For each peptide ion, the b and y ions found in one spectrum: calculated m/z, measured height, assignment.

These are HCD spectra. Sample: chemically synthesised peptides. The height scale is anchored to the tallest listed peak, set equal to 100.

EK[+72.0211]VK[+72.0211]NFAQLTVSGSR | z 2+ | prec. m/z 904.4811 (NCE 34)
175.119 | 24 [y1]
262.151 | 4 [y2]
319.172 | 13 [y3]
330.166 | 58 [b2]
406.204 | 42 [y4]
429.234 | 25 [b3]
505.273 | 19 [y5]
606.321 | 32 [y6]
629.350 | 5 [b4]
719.405 | 31 [y7]
743.393 | 3 [b5]
847.463 | 33 [y8]
918.500 | 73 [y9]
1065.569 | 58 [y10]
1179.612 | 100 [y11]
1379.728 | 71 [y12]
1478.796 | 45 [y13]

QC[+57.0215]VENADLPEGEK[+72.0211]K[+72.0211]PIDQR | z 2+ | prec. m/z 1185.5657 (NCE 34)
175.119 | 12 [y1]
303.178 | 100 [y2]
418.204 | 6 [y3]
628.341 | 47 [y5]
828.457 | 9 [y6]
1028.573 | 7 [y7]
1214.638 | 14 [y9]
1440.733 | 73 [y11]
1553.817 | 14 [y12]
1668.844 | 7 [y13]

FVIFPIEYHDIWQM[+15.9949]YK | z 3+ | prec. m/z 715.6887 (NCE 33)
147.113 | 10 [y1]
247.144 | 100 [b2]
310.176 | 14 [y2]
360.228 | 15 [b3]
457.212 | 13 [y3]
568.763 | 6 [y8^2]
585.270 | 6 [y4]
650.295 | 7 [y9^2]
714.816 | 9 [y10^2]
771.349 | 26 [y5]
771.358 | 26 [y11^2]
819.885 | 65 [y12^2]
884.433 | 10 [y6]
893.419 | 21 [y13^2]
999.460 | 18 [y7]
1136.519 | 21 [y8]
1299.583 | 16 [y9]
1428.625 | 13 [y10]
1541.709 | 7 [y11]
1638.762 | 5 [y12]

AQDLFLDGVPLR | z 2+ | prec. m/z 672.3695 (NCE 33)
175.119 | 28 [y1]
200.103 | 41 [b2]
288.203 | 2 [y2]
315.130 | 88 [b3]
385.256 | 49 [y3]
428.214 | 11 [b4]
484.324 | 7 [y4]
541.346 | 100 [y5]
575.282 | 3 [b5]
656.373 | 57 [y6]
769.457 | 80 [y7]
916.525 | 99 [y8]
1029.609 | 32 [y9]
1144.636 | 82 [y10]

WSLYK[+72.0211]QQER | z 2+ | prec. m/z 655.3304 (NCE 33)
175.119 | 39 [y1]
274.119 | 21 [b2]
304.162 | 12 [y2]
387.203 | 4 [b3]
432.220 | 20 [y3]
462.233 | 8 [y6^2]
550.266 | 3 [b4]
560.279 | 51 [y4]
760.395 | 77 [y5]
923.458 | 100 [y6]
1036.542 | 73 [y7]
1123.574 | 89 [y8]

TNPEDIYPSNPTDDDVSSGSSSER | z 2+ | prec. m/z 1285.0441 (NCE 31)
175.119 | 6 [y1]
216.098 | 16 [b2]
304.162 | 1 [y2]
313.151 | 2 [b3]
391.194 | 6 [y3]
442.193 | 4 [b4]
478.226 | 4 [y4]
557.220 | 33 [b5]
565.258 | 2 [y5]
622.279 | 9 [y6]
670.304 | 49 [b6]
709.311 | 12 [y7]
719.800 | 2 [y14^2]
776.822 | 5 [y15^2]
796.343 | 30 [y8]
833.368 | 47 [b7]
868.864 | 15 [y17^2]
895.412 | 8 [y9]
930.420 | 1 [b8]
950.396 | 20 [y18^2]
1006.938 | 1 [y19^2]
1010.439 | 10 [y10]
1017.452 | 1 [b9]
1125.465 | 10 [y11]
1131.495 | 3 [b10]
1177.499 | 22 [y22^2]
1240.492 | 7 [y12]
1329.596 | 1 [b12]
1341.540 | 3 [y13]
1438.593 | 48 [y14]
1552.636 | 8 [y15]
1639.668 | 6 [y16]
1736.721 | 100 [y17]
1899.784 | 13 [y18]
1947.809 | 1 [b18]